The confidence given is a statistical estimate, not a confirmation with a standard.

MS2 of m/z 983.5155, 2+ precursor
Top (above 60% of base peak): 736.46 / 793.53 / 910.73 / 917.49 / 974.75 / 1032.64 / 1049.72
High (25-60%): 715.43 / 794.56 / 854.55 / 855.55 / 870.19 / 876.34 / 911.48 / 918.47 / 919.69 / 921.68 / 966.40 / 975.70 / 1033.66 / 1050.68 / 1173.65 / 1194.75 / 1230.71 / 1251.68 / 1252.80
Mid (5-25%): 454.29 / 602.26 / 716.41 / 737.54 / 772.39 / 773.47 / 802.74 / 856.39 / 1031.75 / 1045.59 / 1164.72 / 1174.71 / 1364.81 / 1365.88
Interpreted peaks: y3 454.29, b5 602.26, b6 715.43, b6 13C 716.41, y6 793.53, y6 13C 794.56, y14++ 876.34, b15++ 910.73, b8 917.49, b8 13C 918.47, y7 921.68, precursor-H2O++ 974.75, y8-H2O 1031.75, b9 1045.59, y8 1049.72, y8 13C 1050.68, y9 1164.72, b10 1173.65, b10 13C 1174.71, y10 1251.68, y10 13C 1252.80, y11 1364.81
Top candidate: SQKEEISDQKPIEH(cam)IK, probability 0.60; or SQKEEISDQKPIE(cam)HIK, probability 0.10
The fragments leave the site open.
Measured neutral mass: 1965.016 Da

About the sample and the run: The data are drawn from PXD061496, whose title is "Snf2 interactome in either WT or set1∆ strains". Sample: Saccharomyces cerevisiae. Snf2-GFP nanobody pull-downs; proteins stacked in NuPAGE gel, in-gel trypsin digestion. The proteins underwent trypsin digestion. Recorded on Orbitrap Fusion. Low-resolution MS/MS; allow 0.5 m/z on fragment masses.